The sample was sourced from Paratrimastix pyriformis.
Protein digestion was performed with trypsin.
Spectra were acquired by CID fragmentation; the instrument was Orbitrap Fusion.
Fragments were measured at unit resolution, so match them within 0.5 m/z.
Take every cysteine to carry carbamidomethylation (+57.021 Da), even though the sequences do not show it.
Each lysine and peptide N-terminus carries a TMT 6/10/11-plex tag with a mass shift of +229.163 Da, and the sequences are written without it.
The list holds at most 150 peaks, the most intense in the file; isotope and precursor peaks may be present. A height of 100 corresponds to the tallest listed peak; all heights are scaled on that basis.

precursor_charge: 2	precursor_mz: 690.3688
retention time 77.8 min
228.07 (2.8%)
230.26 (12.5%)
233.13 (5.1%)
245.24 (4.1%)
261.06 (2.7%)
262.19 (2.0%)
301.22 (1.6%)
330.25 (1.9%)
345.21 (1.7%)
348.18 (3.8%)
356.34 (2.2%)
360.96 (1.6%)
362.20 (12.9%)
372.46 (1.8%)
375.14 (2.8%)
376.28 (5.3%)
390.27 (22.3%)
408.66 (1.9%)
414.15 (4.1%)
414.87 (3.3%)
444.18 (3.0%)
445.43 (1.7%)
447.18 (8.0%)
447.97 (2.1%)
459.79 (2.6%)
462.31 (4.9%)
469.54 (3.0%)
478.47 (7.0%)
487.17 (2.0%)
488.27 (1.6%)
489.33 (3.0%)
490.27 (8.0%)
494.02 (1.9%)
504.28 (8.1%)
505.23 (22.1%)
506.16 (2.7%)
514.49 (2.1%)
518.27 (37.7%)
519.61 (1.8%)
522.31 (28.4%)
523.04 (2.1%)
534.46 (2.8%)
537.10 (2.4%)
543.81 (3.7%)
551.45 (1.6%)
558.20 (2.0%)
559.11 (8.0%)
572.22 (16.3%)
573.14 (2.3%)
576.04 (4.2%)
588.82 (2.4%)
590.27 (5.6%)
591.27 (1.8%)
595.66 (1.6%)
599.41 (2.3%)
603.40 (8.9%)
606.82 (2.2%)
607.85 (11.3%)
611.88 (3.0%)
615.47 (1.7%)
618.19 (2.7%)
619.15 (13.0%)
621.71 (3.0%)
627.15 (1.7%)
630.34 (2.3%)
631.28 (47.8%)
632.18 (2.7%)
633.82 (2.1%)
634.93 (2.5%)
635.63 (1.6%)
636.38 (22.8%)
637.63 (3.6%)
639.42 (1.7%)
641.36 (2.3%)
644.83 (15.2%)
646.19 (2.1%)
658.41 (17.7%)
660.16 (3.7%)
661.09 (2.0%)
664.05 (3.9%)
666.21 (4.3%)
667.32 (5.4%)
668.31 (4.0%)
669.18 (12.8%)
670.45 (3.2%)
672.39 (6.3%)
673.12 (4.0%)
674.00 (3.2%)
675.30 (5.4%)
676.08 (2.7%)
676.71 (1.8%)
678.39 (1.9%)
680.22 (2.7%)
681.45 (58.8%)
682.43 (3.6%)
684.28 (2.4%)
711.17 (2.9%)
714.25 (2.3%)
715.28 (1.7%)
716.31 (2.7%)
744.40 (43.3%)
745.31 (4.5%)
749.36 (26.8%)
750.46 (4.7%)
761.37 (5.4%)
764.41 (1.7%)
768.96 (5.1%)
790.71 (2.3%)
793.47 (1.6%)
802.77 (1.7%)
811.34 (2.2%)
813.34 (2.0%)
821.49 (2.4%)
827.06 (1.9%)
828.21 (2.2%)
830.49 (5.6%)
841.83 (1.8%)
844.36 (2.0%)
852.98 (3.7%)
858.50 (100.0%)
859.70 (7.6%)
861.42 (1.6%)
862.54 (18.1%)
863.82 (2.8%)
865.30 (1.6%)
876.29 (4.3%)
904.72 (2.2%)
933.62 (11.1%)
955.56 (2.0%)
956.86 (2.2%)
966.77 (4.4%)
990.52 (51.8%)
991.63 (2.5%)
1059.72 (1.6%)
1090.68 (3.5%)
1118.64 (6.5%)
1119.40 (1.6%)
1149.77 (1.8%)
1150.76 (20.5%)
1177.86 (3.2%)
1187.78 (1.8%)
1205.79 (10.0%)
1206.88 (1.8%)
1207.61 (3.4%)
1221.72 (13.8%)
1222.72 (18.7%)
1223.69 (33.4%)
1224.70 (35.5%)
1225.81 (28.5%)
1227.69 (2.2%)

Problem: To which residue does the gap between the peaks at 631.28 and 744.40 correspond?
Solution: The spacing of 113.12 matches leucine or isoleucine (L/I), whose residue mass is 113.08.

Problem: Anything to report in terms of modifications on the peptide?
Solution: Modifications to report: none.

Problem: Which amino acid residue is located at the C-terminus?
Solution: Arginine (R)

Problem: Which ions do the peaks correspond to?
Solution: 262.19 is y2 +SR | 522.31 is y4 +PY | 636.38 is y5 +N | 749.36 is y6 +L | 862.54 is y7 +I | 933.62 is y8 +A | 990.52 is y9 +G | 390.27 is b1 +C | 447.18 is b2 +G | 518.27 is b3 +A | 631.28 is b4 +I | 744.40 is b5 +L | 858.50 is b6 +N | 955.56 is b7 +P | 1118.64 is b8 +Y | 504.28 is y4-H2O | 505.23 is y4-NH3 | 362.20 is a1 | 490.27 is a3 | 603.40 is a4 | 681.45 is precursor-H2O²⁺ | 506.16 is y4-NH3 13C | 632.18 is b4 13C | 745.31 is b5 13C | 750.46 is y6 13C | 991.63 is y9 13C

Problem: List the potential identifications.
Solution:
1. CGAILNPYSR | 99%